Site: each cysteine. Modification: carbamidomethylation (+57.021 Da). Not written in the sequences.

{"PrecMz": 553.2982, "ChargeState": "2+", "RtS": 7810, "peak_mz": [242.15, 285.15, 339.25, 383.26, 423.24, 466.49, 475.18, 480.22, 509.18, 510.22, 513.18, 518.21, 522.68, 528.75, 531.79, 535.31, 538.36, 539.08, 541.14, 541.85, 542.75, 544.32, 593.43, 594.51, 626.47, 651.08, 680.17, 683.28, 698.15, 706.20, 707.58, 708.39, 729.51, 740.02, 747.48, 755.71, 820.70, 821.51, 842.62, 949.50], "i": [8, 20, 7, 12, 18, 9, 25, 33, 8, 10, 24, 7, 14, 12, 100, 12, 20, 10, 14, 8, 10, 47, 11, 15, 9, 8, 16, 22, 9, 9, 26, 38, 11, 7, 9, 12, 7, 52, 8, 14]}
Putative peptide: [+43.0058]-LQLDLGFEK
P(correct): 0.90
Alternatives: none
Modified residues: carbamylation on the N-terminus; Intensity explained: 44%; Backbone bonds with an ion: 6 of 8; Taxon: Bacillus subtilis
Peak annotations: 423.24 y3 +FEK, 480.22 y4 +G, 593.43 y5 +L, 708.39 y6 +D, 821.51 y7 +L, 949.50 y8 +Q, 475.18 y8^2, 285.15 b2 +[+43.0058]-LQ, 513.18 b4 +LD, 626.47 b5 +L, 683.28 b6 +G, 544.32 precursor-H2O^2

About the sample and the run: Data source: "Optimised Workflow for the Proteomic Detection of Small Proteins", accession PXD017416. Material from Bacillus subtilis subsp. subtilis str. 168 was analysed. Recorded for this sample: strain: 168 trp+; material: cells; extract: Lys-C digest; method: LTQ Orbitrap Elite, CID. Fragmentation was done with CID. Expect fragment mass errors of up to 0.5 m/z.